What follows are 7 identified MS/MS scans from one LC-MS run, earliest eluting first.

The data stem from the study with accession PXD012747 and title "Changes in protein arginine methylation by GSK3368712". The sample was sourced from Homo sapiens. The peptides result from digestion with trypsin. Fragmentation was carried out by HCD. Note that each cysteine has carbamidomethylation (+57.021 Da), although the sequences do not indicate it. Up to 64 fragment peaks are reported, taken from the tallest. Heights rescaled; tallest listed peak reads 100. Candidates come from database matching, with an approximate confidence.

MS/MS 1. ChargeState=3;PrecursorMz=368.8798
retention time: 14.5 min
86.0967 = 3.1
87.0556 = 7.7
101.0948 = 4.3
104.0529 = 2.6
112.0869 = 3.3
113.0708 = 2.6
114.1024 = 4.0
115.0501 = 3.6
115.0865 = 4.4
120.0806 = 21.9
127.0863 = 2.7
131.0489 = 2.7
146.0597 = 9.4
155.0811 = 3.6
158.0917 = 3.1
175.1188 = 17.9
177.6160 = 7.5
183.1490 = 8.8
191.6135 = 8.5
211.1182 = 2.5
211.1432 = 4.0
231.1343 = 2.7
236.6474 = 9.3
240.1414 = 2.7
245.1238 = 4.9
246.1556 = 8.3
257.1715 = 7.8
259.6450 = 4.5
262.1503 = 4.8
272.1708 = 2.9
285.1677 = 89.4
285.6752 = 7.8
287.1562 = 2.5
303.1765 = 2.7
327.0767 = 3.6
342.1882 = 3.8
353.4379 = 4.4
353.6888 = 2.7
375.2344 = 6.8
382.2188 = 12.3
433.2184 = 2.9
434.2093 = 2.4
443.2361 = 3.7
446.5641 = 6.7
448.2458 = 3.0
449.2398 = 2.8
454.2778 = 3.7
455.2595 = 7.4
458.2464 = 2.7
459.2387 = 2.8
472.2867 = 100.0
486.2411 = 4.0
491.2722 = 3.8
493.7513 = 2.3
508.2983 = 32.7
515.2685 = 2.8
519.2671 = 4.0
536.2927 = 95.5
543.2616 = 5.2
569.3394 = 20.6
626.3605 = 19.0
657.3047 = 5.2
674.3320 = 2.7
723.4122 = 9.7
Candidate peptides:
#1 R[+14.0157]GGPPGPPISR (0.99)
PTMs: methylation on R1 | Elemental formula: C48H81N17O13 | Intensity explained: 77% | Protein: Eukaryotic translation initiation factor 4 gamma 1 (EIF4G1, Q04637) | Species: Homo sapiens | Neutral mass: 1103.618 Da
Fragment ions: 472.2867 y4; 536.2927 b6; 285.1677 b3; 508.2983 a6; 569.3394 y5; 626.3605 y6; 175.1188 y1; 382.2188 b4; 723.4122 y7; 236.6474 y4^2+; 183.1490 PI-CO internal; 191.6135 b4^2+; 257.1715 a3; 87.0556 GG-CO internal; 455.2595 y4-NH3; 375.2344 y3; 245.1238 y2-NH3; 262.1503 y2; 259.6450 b6-H2O^2+; 211.1432 PI internal; 519.2671 b6-NH3; 454.2778 y4-H2O; 115.0501 GG internal; 155.0811 GP internal; 112.0869 immonium R-NH3; 86.0967 immonium L/I; 158.0917 y1-NH3; 127.0863 GP-CO internal; 231.1343 b5-H2O^2+; 240.1414 b5^2+; 211.1182 b2-NH3

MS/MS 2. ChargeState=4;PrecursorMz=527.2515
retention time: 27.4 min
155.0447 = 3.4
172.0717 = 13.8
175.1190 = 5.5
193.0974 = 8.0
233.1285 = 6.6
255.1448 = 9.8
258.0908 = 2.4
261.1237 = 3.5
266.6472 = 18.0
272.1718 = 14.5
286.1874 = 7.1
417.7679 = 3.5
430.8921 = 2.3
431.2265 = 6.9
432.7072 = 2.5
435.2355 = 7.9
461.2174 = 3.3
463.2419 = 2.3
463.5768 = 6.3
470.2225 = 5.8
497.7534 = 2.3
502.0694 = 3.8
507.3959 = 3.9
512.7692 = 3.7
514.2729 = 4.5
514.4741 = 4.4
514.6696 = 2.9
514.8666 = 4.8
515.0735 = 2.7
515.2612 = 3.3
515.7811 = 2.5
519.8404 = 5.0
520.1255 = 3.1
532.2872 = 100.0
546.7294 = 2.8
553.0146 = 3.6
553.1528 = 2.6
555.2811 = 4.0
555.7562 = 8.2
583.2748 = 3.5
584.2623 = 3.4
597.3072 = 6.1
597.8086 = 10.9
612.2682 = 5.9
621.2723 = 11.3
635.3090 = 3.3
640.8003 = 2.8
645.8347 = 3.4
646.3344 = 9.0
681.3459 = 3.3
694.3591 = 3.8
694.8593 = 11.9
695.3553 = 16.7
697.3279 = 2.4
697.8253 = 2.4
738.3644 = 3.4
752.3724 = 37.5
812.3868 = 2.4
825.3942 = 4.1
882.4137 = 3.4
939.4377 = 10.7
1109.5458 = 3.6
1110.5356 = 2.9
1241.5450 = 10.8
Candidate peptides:
#1 GNMPQR[+14.0157]GGGGGGSGGIGYPYPR (0.90)
PTMs: methylation on R6 | Elemental formula: C89H136N30O28S | Intensity explained: 59% | Protein: Heterogeneous nuclear ribonucleoprotein U (HNRNPU, Q00839) | Species: Homo sapiens | Neutral mass: 2104.977 Da
Fragment ions: 532.2872 y4; 752.3724 y6; 266.6472 y4^2+; 695.3553 y5; 272.1718 y2; 172.0717 b2; 621.2723 b15^2+; 1241.5450 b15; 255.1448 y2-NH3; 435.2355 y3; 431.2265 IGYP internal; 233.1285 YP-CO internal; 612.2682 b15-H2O^2+; 175.1190 y1; 261.1237 YP internal; 155.0447 b2-NH3; 515.2612 y4-NH3; 697.8253 b17-H2O^2+ isotope; 812.3868 b8; 697.3279 b17-H2O^2+

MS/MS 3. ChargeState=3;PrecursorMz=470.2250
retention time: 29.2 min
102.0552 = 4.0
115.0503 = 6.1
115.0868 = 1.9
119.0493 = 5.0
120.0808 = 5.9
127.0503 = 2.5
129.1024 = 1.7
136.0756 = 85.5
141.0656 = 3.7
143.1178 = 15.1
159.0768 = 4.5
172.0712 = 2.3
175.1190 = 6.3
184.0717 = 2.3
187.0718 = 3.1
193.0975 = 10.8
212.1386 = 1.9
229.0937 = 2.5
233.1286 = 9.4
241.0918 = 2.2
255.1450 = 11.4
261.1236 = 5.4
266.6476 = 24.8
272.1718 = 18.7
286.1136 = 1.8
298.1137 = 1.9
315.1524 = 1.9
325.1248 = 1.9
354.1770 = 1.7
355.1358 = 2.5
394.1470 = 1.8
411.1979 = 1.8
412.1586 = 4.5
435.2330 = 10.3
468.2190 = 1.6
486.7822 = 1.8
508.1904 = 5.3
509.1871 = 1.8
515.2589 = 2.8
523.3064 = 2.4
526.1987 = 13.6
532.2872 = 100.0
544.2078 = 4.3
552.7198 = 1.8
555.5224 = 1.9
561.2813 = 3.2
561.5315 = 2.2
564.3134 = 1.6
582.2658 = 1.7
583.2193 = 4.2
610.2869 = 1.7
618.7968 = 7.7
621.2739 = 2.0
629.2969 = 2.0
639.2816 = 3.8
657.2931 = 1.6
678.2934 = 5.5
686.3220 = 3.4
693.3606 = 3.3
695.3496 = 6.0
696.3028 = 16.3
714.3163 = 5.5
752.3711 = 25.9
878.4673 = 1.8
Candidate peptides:
#1 GGGGGGSGGIGYPYPR (0.99)
PTMs: none | Elemental formula: C61H89N19O20 | Intensity explained: 75% | Protein: Heterogeneous nuclear ribonucleoprotein U (HNRNPU, Q00839) | Species: Homo sapiens | Neutral mass: 1407.653 Da
Fragment ions: 532.2872 y4; 136.0756 immonium Y; 752.3711 y6; 266.6476 y4^2+; 272.1718 y2; 696.3028 b11-H2O; 526.1987 b9-H2O; 255.1450 y2-NH3; 435.2330 y3; 233.1286 YP-CO internal; 175.1190 y1; 115.0503 b2; 695.3496 y5; 714.3163 b11; 261.1236 YP internal; 412.1586 b7-H2O; 544.2078 b9; 639.2816 b10-H2O; 686.3220 a11; 515.2589 y4-NH3; 229.0937 b4; 172.0712 b3; 629.2969 a10; 325.1248 b6-H2O; 286.1136 b5; 657.2931 b10

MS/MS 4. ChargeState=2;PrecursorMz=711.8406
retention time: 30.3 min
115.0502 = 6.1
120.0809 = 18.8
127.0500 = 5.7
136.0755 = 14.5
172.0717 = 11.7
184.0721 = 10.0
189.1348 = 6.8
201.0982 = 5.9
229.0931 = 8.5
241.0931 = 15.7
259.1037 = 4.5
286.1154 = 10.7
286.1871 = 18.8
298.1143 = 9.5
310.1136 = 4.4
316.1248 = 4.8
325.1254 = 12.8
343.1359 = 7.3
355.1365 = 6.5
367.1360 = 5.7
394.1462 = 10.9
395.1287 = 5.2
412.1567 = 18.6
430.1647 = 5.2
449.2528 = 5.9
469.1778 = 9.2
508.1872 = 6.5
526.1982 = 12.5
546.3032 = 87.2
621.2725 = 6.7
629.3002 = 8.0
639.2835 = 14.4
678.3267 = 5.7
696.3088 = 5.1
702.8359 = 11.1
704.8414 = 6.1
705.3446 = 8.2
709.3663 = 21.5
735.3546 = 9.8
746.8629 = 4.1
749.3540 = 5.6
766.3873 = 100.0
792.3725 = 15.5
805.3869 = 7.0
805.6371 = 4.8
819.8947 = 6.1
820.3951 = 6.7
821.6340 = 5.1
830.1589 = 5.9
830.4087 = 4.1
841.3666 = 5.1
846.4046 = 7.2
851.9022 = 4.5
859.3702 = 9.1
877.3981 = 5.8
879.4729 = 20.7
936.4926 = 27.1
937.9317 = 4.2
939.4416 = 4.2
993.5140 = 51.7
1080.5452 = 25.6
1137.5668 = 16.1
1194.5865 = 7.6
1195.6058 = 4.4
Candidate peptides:
#1 GGGGGGSGGIGYPYPR[+14.0157] (0.99)
PTMs: methylation on R16 | Elemental formula: C62H91N19O20 | Intensity explained: 70% | Protein: Heterogeneous nuclear ribonucleoprotein U (HNRNPU, Q00839) | Species: Homo sapiens | Neutral mass: 1421.667 Da
Fragment ions: 766.3873 y6; 546.3032 y4; 993.5140 y9; 936.4926 y8; 1080.5452 y10; 709.3663 y5; 879.4729 y7; 286.1871 y2; 412.1567 b7-H2O; 1137.5668 y11; 136.0755 immonium Y; 639.2835 b10-H2O; 325.1254 b6-H2O; 526.1982 b9-H2O; 172.0717 b3; 702.8359 p-H2O^2+; 286.1154 b5; 469.1778 b8-H2O; 859.3702 b12-H2O; 229.0931 b4; 1194.5865 y12; 343.1359 b6; 189.1348 y1; 115.0502 b2; 449.2528 y3; 201.0982 a4; 749.3540 y6-NH3; 430.1647 b7; 696.3088 b11-H2O; 259.1037 GGGS internal

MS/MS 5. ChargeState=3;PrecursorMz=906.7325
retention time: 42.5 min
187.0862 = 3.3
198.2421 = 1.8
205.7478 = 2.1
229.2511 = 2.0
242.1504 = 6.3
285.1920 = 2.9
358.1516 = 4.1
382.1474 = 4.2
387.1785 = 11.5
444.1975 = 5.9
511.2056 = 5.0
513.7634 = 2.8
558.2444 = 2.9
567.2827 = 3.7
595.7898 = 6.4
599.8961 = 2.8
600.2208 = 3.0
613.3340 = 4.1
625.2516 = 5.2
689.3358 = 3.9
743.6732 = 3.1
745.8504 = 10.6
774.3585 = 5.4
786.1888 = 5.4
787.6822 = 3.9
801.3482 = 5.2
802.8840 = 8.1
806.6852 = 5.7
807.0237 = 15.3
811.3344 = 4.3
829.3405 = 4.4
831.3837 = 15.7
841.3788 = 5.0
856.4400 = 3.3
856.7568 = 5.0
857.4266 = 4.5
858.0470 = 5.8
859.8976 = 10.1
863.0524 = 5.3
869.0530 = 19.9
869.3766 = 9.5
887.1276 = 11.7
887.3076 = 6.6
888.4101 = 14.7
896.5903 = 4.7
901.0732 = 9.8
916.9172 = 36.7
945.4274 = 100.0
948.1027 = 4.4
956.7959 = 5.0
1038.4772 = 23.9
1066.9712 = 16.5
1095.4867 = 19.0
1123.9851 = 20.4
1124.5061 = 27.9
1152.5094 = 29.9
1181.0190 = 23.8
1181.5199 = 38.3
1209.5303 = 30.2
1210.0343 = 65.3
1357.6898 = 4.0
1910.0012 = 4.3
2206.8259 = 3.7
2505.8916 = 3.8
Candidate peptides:
#1 GGWGGGGGGWGGGGGGGGGWGGGGGGGR[+14.0157]GGFQGR (0.90)
#2 GGWGGGGGGWGGGGGGGGGWGGGGGGGRGGFQGR[+14.0157] (0.10)
PTMs: methylation on R28 | Elemental formula: C114H156N44O36 | Intensity explained: 70% | Protein: Protein FAM98B (FAM98B, Q52LJ0) | Species: Homo sapiens | Neutral mass: 2717.176 Da
Fragment ions, assuming the first: 945.4274 y24^2+; 1210.0343 y31^2+ isotope; 1181.5199 y30^2+ isotope; 916.9172 y23^2+; 1209.5303 y31^2+; 1152.5094 y29^2+; 1038.4772 y25^2+; 1181.0190 y30^2+; 1123.9851 y28^2+; 1095.4867 y27^2+; 1066.9712 y26^2+; 831.3837 y20^2+; 807.0237 y31^3+ isotope; 888.4101 y22^2+; 745.8504 y17^2+; 859.8976 y21^2+; 802.8840 y19^2+; 595.7898 y14^2+; 806.6852 y31^3+; 774.3585 y18^2+; 625.2516 b9-H2O; 511.2056 b7-H2O; 829.3405 b10; 811.3344 b10-H2O; 358.1516 b4; 567.2827 y13^2+

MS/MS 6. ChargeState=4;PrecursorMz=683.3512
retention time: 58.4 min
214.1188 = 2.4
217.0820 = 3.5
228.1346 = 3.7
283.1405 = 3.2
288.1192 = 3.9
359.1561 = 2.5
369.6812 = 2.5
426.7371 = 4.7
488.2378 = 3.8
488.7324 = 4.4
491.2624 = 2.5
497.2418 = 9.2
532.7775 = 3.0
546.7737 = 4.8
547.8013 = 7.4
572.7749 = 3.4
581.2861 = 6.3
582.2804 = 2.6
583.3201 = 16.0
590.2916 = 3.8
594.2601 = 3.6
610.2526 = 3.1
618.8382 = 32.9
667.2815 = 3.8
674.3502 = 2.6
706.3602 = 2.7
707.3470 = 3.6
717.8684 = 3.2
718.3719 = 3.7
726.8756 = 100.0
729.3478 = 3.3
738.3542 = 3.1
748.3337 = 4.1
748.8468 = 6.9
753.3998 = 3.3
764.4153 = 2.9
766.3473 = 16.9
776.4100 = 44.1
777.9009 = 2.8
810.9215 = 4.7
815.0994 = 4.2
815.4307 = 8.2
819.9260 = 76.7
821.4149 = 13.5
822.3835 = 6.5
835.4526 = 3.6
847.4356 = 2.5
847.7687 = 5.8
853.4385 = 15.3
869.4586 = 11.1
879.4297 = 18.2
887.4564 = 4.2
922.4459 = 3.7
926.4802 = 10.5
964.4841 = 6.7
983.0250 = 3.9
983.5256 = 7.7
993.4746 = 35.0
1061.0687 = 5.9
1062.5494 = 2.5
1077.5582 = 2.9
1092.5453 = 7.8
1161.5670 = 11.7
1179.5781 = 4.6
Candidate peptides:
#1 ATDGGAHGVINVSVSEAAIEASTRYVR (0.99)
PTMs: none | Elemental formula: C115H188N36O41 | Intensity explained: 87% | Protein: Alcohol dehydrogenase 1 (ADH1, P00330) | Species: Saccharomyces cerevisiae | Neutral mass: 2729.376 Da
Fragment ions: 726.8756 y13^2+; 819.9260 y15^2+; 776.4100 y14^2+; 993.4746 b11; 618.8382 y11^2+; 879.4297 b10; 766.3473 b9; 583.3201 y10^2+; 853.4385 y25^3+; 1161.5670 b13-H2O; 869.4586 y16^2+; 926.4802 y17^2+; 497.2418 b11^2+; 815.4307 y24^3+ isotope; 1092.5453 b12; 983.5256 y18^2+ isotope; 547.8013 y9^2+; 964.4841 y8-NH3; 581.2861 b13-H2O^2+; 1061.0687 y20^2+; 546.7737 b12^2+; 426.7371 y7^2+; 810.9215 y15-H2O^2+; 1179.5781 b13; 488.7324 b11-NH3^2+; 815.0994 y24^3+; 748.3337 b9-H2O; 983.0250 y18^2+; 288.1192 b3; 590.2916 b13^2+; 667.2815 b8; 488.2378 b11-H2O^2+; 718.3719 y13-H2O^2+ isotope; 228.1346 IN internal; 217.0820 TD internal; 753.3998 y21^3+; 717.8684 y13-H2O^2+; 738.3542 a9; 610.2526 b7; 1077.5582 y9-NH3; 674.3502 y12-H2O^2+; 491.2624 y8^2+; 359.1561 SEAA internal; 214.1188 NV internal

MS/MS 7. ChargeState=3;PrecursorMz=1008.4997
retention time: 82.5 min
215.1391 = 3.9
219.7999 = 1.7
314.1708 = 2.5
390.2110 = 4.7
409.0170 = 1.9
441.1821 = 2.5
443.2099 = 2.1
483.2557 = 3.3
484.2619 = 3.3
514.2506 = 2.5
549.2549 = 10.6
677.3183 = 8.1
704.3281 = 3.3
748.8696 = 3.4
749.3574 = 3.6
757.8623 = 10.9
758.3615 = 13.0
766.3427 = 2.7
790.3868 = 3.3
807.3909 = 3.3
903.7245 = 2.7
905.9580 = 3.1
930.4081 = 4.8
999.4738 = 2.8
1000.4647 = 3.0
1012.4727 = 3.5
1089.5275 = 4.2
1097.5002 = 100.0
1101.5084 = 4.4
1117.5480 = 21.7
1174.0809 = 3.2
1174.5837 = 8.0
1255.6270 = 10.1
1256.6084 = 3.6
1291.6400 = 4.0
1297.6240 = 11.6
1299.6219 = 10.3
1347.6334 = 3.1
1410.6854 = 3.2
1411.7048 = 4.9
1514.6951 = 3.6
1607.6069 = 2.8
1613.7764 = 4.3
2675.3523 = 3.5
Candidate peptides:
#1 ETAENYLGHTAK[+14.0157]NAVITVPAYFNDSQR (0.85)
PTMs: methylation on K12 | Elemental formula: C133H203N37O44 | Intensity explained: 58% | Protein: Stress-70 protein, mitochondrial (HSPA9, P38646) | Species: Homo sapiens | Neutral mass: 3022.477 Da
Fragment ions: 1097.5002 y9; 758.3615 b14^2+ isotope; 1297.6240 y11; 757.8623 b14^2+; 549.2549 y9^2+; 390.2110 y3; 1613.7764 b15; 215.1391 IT internal; 1514.6951 b14; 749.3574 b14-NH3^2+; 748.8696 b14-H2O^2+; 807.3909 b15^2+; 1410.6854 y12; 905.9580 b17-NH3^2+; 1000.4647 y8; 766.3427 y6